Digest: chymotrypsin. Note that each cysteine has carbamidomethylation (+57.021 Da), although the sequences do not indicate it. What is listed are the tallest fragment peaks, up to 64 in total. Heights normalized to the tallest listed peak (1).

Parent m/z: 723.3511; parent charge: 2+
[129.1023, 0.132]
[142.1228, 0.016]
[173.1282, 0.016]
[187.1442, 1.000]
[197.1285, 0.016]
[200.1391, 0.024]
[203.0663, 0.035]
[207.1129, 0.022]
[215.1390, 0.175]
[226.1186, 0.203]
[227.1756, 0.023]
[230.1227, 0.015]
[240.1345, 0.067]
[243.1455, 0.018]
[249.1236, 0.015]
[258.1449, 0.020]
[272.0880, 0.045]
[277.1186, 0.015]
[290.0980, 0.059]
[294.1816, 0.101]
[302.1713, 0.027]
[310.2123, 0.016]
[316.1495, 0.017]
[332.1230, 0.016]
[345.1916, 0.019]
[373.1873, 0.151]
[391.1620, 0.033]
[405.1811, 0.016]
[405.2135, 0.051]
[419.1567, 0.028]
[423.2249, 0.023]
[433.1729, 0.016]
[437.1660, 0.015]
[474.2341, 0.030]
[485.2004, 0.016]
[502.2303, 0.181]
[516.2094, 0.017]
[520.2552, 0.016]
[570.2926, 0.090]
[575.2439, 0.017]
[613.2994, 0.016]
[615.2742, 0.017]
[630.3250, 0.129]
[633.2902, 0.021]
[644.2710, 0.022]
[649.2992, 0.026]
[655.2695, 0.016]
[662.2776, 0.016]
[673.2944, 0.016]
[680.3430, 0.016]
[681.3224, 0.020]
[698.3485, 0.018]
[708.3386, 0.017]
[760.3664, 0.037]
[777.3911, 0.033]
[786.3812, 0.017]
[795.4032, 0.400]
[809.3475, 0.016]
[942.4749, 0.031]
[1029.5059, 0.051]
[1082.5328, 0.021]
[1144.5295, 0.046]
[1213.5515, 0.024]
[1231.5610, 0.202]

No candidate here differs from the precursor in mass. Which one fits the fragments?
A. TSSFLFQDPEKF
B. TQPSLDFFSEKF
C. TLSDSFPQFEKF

Candidate C: TLSDSFPQFEKF. b and y ion matches: 2 for A, 2 for B and 11 for C.

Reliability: secure, 99%
Explained peaks:
y2+ 294.1816
y3+ 423.2249
y4+ 570.2926
y5+ 698.3485
y6+ 795.4032
y7+ 942.4749
y8+ 1029.5059
y9+ 1144.5295
y10+ 1231.5610
b2+ 215.1390
b3+ 302.1713
y3-H2O+ 405.2135
y5-H2O+ 680.3430
y5-NH3+ 681.3224
y6-H2O+ 777.3911
y10-H2O+ 1213.5515
b2-H2O+ 197.1285
b6-H2O+ 633.2902
a2+ 187.1442
int(SD) 203.0663
int(PQ) 226.1186
int(EK-H2O) 240.1345
int(FE-CO) 249.1236
int(EK) 258.1449
int(SDS-H2O) 272.0880
int(FE) 277.1186
int(SDS) 290.0980
int(LSD) 316.1495
int(FPQ) 373.1873
int(SDSF) 437.1660
int(PQFE) 502.2303
int(FPQF) 520.2552
int(PQFEK) 630.3250